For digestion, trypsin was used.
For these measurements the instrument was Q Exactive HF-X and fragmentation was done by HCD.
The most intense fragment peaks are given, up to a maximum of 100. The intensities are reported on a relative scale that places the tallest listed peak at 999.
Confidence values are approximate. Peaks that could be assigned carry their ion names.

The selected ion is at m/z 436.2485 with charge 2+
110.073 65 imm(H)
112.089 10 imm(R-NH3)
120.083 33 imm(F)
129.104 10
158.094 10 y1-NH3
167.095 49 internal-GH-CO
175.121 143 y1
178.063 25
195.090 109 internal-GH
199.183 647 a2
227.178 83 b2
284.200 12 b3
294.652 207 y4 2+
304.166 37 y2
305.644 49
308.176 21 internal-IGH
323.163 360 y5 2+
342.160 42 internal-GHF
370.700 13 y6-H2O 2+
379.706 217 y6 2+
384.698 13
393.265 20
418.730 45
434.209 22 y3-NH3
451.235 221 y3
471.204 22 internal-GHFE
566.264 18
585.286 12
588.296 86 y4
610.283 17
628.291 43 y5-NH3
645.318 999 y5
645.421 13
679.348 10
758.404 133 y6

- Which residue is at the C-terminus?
  Arginine (R).

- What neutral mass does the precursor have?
  Neutral mass: 870.482 Da; formula: (m/z − 1.00728) × 2.

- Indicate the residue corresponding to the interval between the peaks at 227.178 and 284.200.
  Measured gap 57.022 versus residue mass 57.021: a match to glycine (G).

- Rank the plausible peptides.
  {"LIGHFER": "99%"}

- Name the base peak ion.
  Assignment for m/z 645.318: y5, i.e. the last 5 residues (GHFER), charge 1+.

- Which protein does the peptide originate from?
  Triosephosphate isomerase (tpiA, A0AB35G0L4, Leuconostoc gelidum), residues 99 to 105 (shared; other genes: 1).